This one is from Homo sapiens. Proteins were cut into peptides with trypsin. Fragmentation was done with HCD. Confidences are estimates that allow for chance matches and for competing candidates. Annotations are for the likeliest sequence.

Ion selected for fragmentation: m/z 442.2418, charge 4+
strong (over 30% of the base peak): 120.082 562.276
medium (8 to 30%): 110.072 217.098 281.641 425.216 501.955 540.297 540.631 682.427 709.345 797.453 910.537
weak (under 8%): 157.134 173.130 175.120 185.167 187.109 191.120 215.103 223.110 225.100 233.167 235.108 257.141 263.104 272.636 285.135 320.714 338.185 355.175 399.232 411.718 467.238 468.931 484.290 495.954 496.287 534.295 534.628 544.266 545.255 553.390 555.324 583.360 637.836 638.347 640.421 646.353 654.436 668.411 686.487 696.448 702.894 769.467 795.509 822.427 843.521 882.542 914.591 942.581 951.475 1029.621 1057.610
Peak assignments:
175.120: y1
338.185: y2
425.216: y3
562.276: y4
281.641: y4(2+)
709.345: y5
355.175: y5(2+)
822.427: y6
411.718: y6(2+)
951.475: y7
646.353: y10(2+)
702.894: y11(2+)
468.931: y11(3+)
501.955: y12(3+)
540.297: y13(3+)
263.104: b2
1057.610: b9
544.266: y4-H2O
545.255: y4-NH3
272.636: y4-H2O(2+)
467.238: y7-H2O(2+)
637.836: y10-NH3(2+)
235.108: a2
187.109: internal DV-CO
215.103: internal DV
225.100: internal HS
257.141: internal FH-CO
285.135: internal FH
484.290: internal DVLR
110.072: imm H
120.082: imm F
540.631: y13(3+) 13C
Candidate sequences: {"FDVLRAIELFHSYR": "99%"}
Chemical formula: C83H124N22O21
Calculated mass: 1764.9311 Da
Share of listed intensity explained: 77%
Protein: Tyrosine-protein phosphatase non-receptor type 9 (PTPN9, P43378)
Position in protein: 56-69
Order not fixed by the main ion series: R5-I7